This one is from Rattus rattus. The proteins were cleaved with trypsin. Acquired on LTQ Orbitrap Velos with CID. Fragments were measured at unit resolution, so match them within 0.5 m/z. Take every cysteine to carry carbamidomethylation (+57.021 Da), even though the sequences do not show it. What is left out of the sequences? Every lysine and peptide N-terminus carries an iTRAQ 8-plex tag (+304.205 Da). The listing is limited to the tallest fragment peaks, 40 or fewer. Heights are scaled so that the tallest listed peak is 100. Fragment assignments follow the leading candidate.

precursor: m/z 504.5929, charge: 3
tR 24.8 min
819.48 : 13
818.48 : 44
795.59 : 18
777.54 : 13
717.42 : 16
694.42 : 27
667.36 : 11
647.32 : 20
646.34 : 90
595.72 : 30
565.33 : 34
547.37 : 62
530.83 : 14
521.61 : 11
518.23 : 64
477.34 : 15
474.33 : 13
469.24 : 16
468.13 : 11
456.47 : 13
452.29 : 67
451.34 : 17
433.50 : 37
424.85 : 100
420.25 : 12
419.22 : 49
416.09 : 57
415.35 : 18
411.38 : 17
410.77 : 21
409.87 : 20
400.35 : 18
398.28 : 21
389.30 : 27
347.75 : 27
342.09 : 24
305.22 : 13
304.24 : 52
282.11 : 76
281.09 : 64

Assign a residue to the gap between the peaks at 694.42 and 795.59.
The difference is 101.17, which corresponds to threonine (T), residue mass 101.05.

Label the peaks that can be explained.
304.24 = y2+, 419.22 = y3+, 518.23 = y4+, 646.34 = y5+, 717.42 = y6+, 818.48 = y7+, 409.87 = y7++, 474.33 = y8++, 530.83 = y9++, 452.29 = b1+, 565.33 = b2+, 694.42 = b3+, 795.59 = b4+, 777.54 = b4-H2O+, 424.85 = b5-H2O++, 547.37 = b7++ or b2-H2O+, 420.25 = y3+ isotope, 647.32 = y5+ isotope, 819.48 = y7+ isotope

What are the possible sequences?
#1 M[Oxidation]IETAQVDER (99%)

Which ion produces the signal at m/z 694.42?
Peak at m/z 694.42, assigned b3+: the first 3 residues (MIE), charge 1+.

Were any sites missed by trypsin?
Missed cleavages: none.

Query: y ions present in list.
y2, y3, y4, y5, y6, y7, y8 and y9.